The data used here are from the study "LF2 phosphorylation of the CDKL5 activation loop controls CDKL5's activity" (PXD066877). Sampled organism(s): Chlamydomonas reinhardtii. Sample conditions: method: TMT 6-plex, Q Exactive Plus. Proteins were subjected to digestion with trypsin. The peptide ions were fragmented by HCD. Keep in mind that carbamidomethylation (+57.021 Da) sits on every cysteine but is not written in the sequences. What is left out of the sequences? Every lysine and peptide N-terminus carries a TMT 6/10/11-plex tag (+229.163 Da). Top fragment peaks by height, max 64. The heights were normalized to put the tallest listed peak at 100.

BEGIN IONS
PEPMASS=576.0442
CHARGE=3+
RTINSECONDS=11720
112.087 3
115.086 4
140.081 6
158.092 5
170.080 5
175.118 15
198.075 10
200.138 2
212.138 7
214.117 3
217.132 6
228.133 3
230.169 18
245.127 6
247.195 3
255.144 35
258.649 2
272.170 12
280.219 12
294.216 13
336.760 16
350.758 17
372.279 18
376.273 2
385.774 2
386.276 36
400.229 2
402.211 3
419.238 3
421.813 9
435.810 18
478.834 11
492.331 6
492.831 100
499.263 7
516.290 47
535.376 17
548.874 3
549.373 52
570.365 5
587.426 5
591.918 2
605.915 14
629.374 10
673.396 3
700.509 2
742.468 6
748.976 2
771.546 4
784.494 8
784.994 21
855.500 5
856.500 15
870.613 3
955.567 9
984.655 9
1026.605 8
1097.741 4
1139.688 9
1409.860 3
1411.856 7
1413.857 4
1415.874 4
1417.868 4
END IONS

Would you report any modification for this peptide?
No, there is none to report.

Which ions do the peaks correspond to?
y1 +R: 175.12
y2 +P: 272.17
y3 +F: 419.24
y4 +P: 516.29
y4 2+: 258.65
y5 +I: 629.37
y7 +NL: 856.50
y8 +V: 955.57
y9 +A: 1026.61
y10 +L: 1139.69
b1 +K: 587.43
b1 2+: 294.22
b2 +L: 700.51
b2 2+: 350.76
b3 +A: 771.55
b3 2+: 386.28
b4 +V: 870.61
b4 2+: 435.81
b5 +N: 984.66
b5 2+: 492.83
b6 +L: 1097.74
b6 2+: 549.37
b7 2+ +I: 605.92
y1-NH3: 158.09
y2-NH3: 255.14
y3-NH3: 402.21
y4-NH3: 499.26
precursor-NH3 3+: 570.37
internal-NL-CO: 200.14
internal-VN: 214.12
internal-PF-CO: 217.13
internal-NL: 228.13
internal-PF: 245.13
immonium R-NH3: 112.09
cleaved tag: 230.17

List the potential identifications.
1. KLAVNLIPFPR [99%]

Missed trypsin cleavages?
Cleavage did not occur after K1; the total is 1.